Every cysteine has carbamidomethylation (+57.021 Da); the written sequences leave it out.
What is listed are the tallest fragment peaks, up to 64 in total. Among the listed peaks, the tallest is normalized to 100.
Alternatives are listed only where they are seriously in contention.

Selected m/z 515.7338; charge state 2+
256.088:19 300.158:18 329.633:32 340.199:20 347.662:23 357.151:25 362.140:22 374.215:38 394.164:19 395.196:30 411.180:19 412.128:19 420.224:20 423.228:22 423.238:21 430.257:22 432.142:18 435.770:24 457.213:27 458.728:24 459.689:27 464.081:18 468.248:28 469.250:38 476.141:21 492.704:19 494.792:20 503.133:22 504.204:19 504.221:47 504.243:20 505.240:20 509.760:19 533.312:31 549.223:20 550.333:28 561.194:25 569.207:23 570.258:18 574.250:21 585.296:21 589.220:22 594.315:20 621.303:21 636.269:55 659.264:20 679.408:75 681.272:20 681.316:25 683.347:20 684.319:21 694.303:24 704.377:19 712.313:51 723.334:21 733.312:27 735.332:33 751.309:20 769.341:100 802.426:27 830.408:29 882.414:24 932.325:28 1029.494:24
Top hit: GTHVMEGSGR
Reliability: possible
Could also be: none found
Identified fragments: 636.269 (y_6), 712.313 (b_7), 735.332 (y_7), 395.196 (b_4), 694.303 (b_7-H2O), 505.240 (y_5)

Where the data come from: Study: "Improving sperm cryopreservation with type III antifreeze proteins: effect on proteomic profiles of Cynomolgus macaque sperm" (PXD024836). Sample details: organism: Macaca fascicularis; material: sperm. The protease here was trypsin. Data acquired on timsTOF Pro.